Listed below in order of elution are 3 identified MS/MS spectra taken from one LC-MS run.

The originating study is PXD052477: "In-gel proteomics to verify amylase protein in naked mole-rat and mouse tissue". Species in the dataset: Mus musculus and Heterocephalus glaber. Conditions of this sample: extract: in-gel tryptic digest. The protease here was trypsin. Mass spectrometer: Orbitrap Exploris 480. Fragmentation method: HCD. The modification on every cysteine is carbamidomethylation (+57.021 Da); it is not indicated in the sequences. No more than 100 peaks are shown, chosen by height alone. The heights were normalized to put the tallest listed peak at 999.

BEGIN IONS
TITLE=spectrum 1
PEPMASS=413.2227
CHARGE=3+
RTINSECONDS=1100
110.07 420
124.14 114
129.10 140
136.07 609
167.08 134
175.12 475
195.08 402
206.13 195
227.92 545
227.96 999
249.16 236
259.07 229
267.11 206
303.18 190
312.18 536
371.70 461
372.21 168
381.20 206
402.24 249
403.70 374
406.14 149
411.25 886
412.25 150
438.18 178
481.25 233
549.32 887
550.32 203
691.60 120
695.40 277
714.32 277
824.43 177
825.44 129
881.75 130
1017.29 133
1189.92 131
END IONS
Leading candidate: YLHENGIVHR (90%)
Peak identities: immonium H 110.07, immonium Y 136.07, y1 175.12, y3²⁺ 206.13, a2 249.16, internal HE 267.11, y2 312.18, y3 411.25, y3 13C 412.25, internal HENG 438.18, y8²⁺ 481.25, y6 695.40, b6 714.32, y7 824.43

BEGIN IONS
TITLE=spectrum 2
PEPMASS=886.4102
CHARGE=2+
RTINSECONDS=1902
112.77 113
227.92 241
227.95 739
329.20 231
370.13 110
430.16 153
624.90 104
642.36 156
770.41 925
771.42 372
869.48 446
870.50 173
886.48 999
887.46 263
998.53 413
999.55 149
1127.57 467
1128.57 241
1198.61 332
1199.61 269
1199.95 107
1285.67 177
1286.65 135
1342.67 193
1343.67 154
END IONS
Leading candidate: ADAGDGSAEEVGAAELGPR (90%)
Peak identities: y3 329.20, b5 430.16, y6 642.36, y8 770.41, y8 13C 771.42, y9 869.48, y10 998.53, y11 1127.57, y11 13C 1128.57, y12 1198.61, y12 13C 1199.61, y14 1342.67, y14 13C 1343.67

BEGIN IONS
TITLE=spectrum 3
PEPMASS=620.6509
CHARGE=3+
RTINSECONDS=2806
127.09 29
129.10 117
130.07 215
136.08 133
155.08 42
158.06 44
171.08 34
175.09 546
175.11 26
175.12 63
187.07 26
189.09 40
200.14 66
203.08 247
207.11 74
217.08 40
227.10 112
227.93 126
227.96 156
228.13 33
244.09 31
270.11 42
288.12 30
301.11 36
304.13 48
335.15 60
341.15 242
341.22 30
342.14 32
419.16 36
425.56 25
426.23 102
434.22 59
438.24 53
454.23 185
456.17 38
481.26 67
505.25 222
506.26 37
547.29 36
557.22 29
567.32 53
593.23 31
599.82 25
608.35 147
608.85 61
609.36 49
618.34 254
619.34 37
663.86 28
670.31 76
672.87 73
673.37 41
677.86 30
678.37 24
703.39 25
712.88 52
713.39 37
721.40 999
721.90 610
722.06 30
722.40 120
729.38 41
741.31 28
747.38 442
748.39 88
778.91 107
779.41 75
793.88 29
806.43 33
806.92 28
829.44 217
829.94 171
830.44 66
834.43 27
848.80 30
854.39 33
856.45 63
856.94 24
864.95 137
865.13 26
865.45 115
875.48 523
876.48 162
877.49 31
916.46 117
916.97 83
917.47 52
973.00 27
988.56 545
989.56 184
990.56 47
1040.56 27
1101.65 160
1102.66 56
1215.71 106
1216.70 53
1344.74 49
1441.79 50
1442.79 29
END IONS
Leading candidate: MATDPENIIKEIAVCR (99%)
Peak identities: a2 175.09, y1 175.12, internal TD-CO 189.09, internal NI-CO 200.14, b2 203.08, internal TD 217.08, internal PE 227.10, internal NI 228.13, internal EN 244.09, internal ATD-H2O 270.11, internal ATD 288.12, b3 304.13, y2 335.15, internal PEN 341.15, internal NII 341.22, b4 419.16, y3 434.22, y7²⁺ 438.24, internal PENI 454.23, internal DPEN 456.17, y4 505.25, y4 13C 506.26, y10²⁺ 608.35, y10²⁺ 13C 608.85, y10²⁺ 13C2 609.36, y5 618.34, y5 13C 619.34, y11-H2O²⁺ 663.86, y11²⁺ 672.87, y11²⁺ 13C 673.37, y12-NH3²⁺ 712.88, y12-NH3²⁺ 13C 713.39, y12²⁺ 721.40, y12²⁺ 13C 721.90, y12²⁺ 13C2 722.40, y6-H2O 729.38, y6 747.38, y6 13C 748.39, y13²⁺ 778.91, y13²⁺ 13C 779.41, y14²⁺ 829.44, y14²⁺ 13C 829.94, y14²⁺ 13C2 830.44, y15-NH3²⁺ 856.45, y15-NH3²⁺ 13C 856.94, y15²⁺ 864.95, y15²⁺ 13C 865.45, y7 875.48, y7 13C 876.48, y7 13C2 877.49, y8 988.56, y8 13C 989.56, y8 13C2 990.56, y9 1101.65, y9 13C 1102.66, y10 1215.71, y10 13C 1216.70, y11 1344.74, y12 1441.79, y12 13C 1442.79